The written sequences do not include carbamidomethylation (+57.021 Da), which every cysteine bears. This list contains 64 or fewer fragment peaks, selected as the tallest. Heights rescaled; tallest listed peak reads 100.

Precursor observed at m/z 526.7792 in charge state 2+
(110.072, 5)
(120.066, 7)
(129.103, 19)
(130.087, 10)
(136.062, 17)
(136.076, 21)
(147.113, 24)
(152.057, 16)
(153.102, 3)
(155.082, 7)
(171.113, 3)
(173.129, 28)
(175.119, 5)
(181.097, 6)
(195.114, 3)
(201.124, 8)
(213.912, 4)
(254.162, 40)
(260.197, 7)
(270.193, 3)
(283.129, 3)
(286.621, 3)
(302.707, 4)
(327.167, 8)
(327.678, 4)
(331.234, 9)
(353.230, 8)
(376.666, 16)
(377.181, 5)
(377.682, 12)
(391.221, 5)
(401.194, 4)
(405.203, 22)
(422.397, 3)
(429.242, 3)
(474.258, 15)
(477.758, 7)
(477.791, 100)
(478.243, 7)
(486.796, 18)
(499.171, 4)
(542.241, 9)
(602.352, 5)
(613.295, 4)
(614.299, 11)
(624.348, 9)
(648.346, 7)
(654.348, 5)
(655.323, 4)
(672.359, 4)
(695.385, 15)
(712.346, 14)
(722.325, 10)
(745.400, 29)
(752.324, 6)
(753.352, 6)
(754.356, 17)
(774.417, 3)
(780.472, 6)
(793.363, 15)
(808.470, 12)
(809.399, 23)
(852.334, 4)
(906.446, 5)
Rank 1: RIT[+79.9663]AAEALK (99%)
PTMs: phosphorylation on T3; Elemental formula: C42H78N13O16P; Theoretical neutral mass: 1051.5427 Da; Bonds covered: 5 of 8; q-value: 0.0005; From protein: Calcium/calmodulin-dependent protein kinase type II subunit alpha (CAMK2A, Q9UQM7); Location: 259-267; Protein's organism: Homo sapiens; Measured neutral mass: 1051.544 Da
Fragment ions: 477.791: prec-H3PO4++ | 147.113: y1 | 129.103: y1-H2O | 793.363: b7 | 695.385: b7-H3PO4 | 808.470: b8-H3PO4 | 130.087: y1-NH3 | 722.325: b6 | 624.348: b6-H3PO4 | 331.234: y3 | 353.230: b3-H3PO4 | 260.197: y2 | 602.352: y6 | 906.446: b8 | 270.193: b2

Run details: Organism of origin: Homo sapiens. Sample details: material: brain tissue, hippocampal formation; clinical group: Alzheimer's disease (Braak stage III-IV); extract: Fe(III)-IMAC phosphopeptide enrichment. Protein digestion was performed with trypsin. Note that the data were acquired on Q Exactive HF with HCD fragmentation.